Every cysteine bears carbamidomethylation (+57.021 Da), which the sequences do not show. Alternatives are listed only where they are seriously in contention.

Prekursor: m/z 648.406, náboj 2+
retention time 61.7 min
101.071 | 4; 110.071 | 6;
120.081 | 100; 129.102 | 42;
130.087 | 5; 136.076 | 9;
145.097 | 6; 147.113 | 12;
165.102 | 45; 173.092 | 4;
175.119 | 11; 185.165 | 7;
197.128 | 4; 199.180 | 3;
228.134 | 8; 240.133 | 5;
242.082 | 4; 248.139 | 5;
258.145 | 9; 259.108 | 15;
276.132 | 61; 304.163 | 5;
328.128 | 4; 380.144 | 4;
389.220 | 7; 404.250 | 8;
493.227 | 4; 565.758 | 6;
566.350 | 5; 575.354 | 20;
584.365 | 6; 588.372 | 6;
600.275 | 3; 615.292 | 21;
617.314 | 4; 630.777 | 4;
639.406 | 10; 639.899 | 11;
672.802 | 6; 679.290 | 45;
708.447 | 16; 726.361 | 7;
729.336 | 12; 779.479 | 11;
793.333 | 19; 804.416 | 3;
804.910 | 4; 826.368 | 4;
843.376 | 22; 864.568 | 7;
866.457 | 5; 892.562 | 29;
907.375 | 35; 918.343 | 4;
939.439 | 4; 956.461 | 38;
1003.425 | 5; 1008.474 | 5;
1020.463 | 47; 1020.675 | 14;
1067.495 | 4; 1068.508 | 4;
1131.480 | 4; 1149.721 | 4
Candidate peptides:
1. RLPILDAIKEK, probability 0.99
Modifications: none
Formula: C59H106N16O16
Theoretical neutral mass: 1294.7973 Da
Intensity explained: 22%
Backbone bonds with an ion: 4 of 10
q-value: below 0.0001
Neutral mass: 1294.797 Da
Residues whose order the peaks leave open: R1-D6, K9-E10
Peak annotations:
- y1-H2O, 129.102
- y1-NH3, 130.087
- y1, 147.113
- y2-H2O, 258.145
- y3, 404.250
- b10-H2O 2+, 566.350
- b10 2+, 575.354
- y5, 588.372
- parent-H2O 2+, 639.406
- parent-NH3 2+, 639.899
- b6, 708.447
- b7, 779.479
- a8, 864.568
- b8, 892.562
Another precursor seems to contribute: FQLNNPMM(ox)ER/2 at m/z 648.30, with y1 175.119, y2 304.163, b3 389.220, y5 679.290, y6 793.333, y7 907.375, y8 1020.463

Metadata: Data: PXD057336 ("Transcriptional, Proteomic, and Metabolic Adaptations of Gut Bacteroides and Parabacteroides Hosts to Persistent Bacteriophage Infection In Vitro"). Proteins were cut into peptides with trypsin. Mass spectrometer Orbitrap Exploris 480, fragmentation HCD.